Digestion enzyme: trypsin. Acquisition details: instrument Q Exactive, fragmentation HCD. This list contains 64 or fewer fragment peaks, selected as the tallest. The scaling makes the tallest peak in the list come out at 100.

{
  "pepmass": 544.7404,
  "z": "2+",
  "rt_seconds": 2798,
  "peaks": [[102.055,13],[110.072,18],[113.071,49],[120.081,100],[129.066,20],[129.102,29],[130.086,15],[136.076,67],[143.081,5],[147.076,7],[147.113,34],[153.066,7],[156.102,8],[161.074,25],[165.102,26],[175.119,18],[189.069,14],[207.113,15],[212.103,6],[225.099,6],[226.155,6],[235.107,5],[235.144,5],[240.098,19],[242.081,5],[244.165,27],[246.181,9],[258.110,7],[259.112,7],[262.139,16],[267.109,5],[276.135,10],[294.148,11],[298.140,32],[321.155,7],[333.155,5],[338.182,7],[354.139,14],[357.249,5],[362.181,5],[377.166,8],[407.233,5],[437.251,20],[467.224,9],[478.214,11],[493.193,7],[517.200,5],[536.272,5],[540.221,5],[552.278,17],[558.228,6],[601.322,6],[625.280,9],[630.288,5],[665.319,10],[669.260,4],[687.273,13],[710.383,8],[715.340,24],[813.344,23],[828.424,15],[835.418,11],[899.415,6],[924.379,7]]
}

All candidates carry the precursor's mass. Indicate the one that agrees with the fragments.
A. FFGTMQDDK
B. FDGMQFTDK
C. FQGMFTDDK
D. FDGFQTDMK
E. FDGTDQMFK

FQGMFTDDK, choice C. Matched b and y fragment ions: 3 for A, 2 for B, 8 for C, 1 for D and 1 for E.

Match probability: 99%
Peak labels: 147.113 [y1+]; 262.139 [y2+]; 377.166 [y3+]; 478.214 [y4+]; 625.280 [y5+]; 813.344 [y7+]; 276.135 [b2+]; 333.155 [b3+]; 129.102 [y1-H2O+]; 130.086 [y1-NH3+]; 924.379 [y8-NH3+]; 120.081 [imm. F]